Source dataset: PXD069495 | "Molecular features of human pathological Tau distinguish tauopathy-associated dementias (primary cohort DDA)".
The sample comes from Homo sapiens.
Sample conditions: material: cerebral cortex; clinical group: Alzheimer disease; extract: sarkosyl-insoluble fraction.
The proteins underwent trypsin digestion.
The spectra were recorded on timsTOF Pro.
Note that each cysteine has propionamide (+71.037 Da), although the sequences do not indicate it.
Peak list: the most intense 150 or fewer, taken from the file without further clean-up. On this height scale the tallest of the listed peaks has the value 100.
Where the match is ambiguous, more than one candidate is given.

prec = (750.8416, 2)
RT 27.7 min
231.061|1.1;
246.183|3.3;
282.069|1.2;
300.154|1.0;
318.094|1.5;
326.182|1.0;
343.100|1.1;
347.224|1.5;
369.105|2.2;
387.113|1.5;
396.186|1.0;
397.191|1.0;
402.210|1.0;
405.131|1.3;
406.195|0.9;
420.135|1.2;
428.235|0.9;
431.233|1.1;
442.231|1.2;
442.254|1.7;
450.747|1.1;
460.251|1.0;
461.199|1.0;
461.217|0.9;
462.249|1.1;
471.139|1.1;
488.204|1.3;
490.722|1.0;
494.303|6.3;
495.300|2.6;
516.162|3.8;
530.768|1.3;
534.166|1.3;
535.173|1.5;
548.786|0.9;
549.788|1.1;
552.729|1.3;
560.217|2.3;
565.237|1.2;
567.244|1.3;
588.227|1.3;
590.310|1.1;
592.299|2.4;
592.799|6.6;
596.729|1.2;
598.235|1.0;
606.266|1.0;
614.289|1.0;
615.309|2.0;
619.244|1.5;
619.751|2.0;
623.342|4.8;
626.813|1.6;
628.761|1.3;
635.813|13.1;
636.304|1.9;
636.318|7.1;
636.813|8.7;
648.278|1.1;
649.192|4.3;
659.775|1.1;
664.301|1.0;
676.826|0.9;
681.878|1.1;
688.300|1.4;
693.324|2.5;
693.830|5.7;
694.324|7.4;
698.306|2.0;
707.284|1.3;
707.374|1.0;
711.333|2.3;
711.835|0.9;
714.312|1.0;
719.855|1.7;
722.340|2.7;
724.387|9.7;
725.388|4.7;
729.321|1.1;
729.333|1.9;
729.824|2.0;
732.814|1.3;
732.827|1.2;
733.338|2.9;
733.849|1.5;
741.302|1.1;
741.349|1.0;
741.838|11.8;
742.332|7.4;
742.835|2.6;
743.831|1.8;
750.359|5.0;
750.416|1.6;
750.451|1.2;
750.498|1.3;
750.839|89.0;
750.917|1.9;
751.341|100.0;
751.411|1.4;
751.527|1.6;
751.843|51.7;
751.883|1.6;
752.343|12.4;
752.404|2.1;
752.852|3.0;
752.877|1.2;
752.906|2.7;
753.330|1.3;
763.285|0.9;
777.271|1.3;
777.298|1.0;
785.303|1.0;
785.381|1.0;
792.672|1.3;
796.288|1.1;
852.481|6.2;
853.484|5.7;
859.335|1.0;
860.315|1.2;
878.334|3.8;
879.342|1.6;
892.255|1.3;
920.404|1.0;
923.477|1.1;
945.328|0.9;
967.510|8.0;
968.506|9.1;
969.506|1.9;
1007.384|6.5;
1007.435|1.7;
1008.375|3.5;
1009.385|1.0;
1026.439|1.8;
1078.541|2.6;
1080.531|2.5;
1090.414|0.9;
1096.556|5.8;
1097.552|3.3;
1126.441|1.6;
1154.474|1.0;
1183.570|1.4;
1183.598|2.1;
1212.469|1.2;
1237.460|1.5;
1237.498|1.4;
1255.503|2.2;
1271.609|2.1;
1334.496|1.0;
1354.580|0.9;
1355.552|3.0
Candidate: DDSSEDKTEFTVK (99%)
Modified residues: none; Elemental formula: C62H97N15O28; Precursor mass error: +3.9 ppm; Explained intensity: 69%; Bond coverage: 12 of 12; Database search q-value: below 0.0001; Source protein: Alanine--tRNA ligase, cytoplasmic (AARS1, P49588); Species: Homo sapiens; Order taken from the database: none
Peak labels: 246.183 y2, 347.224 y3, 494.303 y4, 623.342 y5, 724.387 y6, 852.481 y7, 967.510 y8, 1096.556 y9, 548.786 y9(2+), 1183.598 y10, 592.299 y10(2+), 635.813 y11(2+), 693.324 y12(2+), 231.061 b2, 318.094 b3, 405.131 b4, 534.166 b5, 649.192 b6, 777.298 b7, 878.334 b8, 1007.384 b9, 1154.474 b10, 1255.503 b11, 1354.580 b12, 707.374 y6-NH3, 1078.541 y9-H2O, 626.813 y11-H2O(2+), 387.113 b4-H2O, 516.162 b5-H2O, 860.315 b8-H2O, 1237.498 b11-H2O, 619.244 b11-H2O(2+), 619.751 b11-NH3(2+), 741.838 precursor-H2O(2+), 750.839 precursor(2+), 636.318 y11(2+) 13C, 725.388 y6 13C, 751.341 precursor(2+) 13C, 751.843 precursor(2+) 13C2, 752.343 precursor(2+) 13C3, 853.484 y7 13C, 879.342 b8 13C, 968.506 y8 13C, 969.506 y8 13C2, 1097.552 y9 13C